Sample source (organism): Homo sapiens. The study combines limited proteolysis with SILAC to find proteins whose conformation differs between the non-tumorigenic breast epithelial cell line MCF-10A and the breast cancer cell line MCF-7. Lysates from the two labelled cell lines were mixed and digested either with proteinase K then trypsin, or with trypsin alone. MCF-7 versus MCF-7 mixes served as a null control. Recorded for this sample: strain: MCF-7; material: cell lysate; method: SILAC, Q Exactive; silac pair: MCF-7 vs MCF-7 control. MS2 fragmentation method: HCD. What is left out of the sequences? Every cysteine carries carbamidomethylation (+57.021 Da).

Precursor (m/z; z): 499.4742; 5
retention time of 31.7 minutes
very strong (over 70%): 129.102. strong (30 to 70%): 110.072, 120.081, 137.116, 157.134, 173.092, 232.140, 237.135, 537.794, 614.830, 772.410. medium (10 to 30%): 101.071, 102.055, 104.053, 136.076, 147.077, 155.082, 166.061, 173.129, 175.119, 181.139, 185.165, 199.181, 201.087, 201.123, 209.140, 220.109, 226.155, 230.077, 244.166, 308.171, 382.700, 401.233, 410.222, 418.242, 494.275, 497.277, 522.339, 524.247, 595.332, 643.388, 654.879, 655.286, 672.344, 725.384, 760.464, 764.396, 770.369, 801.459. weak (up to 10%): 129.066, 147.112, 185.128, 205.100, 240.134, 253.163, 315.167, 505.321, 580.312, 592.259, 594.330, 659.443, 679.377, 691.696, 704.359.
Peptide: VHAITATQKTVDGPSGKLWRDGR 0.90
Mods: none
Formula: C108H177N35O33
Intensity explained: 26%
Bonds covered: 9 of 22
Observed mass: 2492.335 Da
Order not fixed by the main ion series: V1-H2, T5-V11, G13-P14, G16-D21
Annotation: 101.07 is imm Q; 110.07 is imm H; 175.12 is y1; 209.14 is a2; 232.14 is y2; 237.14 is b2; 308.17 is b3; 410.22 is y11^3+; 494.28 is y8^2+; 537.79 is y9^2+; 614.83 is y11^2+; 672.34 is y12^2+; 691.70 is y19^3+